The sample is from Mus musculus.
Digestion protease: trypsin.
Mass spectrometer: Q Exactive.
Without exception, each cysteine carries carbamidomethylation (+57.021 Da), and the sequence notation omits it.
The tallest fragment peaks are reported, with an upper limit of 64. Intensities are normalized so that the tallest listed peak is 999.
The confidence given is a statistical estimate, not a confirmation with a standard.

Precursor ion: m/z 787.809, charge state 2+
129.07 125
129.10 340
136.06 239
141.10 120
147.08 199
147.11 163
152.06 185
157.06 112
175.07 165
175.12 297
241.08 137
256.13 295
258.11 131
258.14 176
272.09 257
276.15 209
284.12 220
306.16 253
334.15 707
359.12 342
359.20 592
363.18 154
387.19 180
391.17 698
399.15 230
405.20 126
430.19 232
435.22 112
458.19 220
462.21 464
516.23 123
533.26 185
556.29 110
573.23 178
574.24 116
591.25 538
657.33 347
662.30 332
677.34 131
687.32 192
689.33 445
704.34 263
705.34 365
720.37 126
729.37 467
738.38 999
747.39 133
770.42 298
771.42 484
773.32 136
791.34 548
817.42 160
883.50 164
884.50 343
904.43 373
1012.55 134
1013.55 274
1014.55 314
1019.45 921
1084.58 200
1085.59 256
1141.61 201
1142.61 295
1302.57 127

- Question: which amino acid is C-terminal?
  K, that is, lysine.

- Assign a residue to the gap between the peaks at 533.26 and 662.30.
  The peaks are 129.04 apart, matching glutamate (E) with residue mass 129.04.

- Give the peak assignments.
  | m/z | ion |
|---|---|
| 147.11 | y1+ +K |
| 276.15 | y2+ +E |
| 405.20 | y3+ +E |
| 533.26 | y4+ +Q |
| 662.30 | y5+ +E |
| 791.34 | y6+ +E |
| 904.43 | y7+ +I |
| 1019.45 | y8+ +D |
| 175.07 | b2+ +SS |
| 129.10 | y1-H2O+ |
| 258.14 | y2-H2O+ |
| 387.19 | y3-H2O+ |
| 516.23 | y4-NH3+ |
| 1302.57 | y11-H3PO4+ |
| 157.06 | b2-H2O+ |
| 272.09 | b3-H2O+ |
| 359.12 | b4-H3PO4+ |
| 458.19 | b5-H3PO4+ |
| 147.08 | a2+ |

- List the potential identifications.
  SSDS[+79.9663]VDIEEQEEK 90%; alternatively SS[+79.9663]DSVDIEEQEEK 5%
These differ only in where the modification sits.

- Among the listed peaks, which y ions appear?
  y1, y2, y3, y4, y5, y6, y7 and y8.

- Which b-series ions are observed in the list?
  b2.

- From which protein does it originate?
  Telomere-associated protein RIF1 (Rif1, Q6PR54), residues 1562 to 1574.

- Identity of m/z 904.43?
  Assignment for m/z 904.43: y7+, i.e. the last 7 residues (IEEQEEK), charge 1+.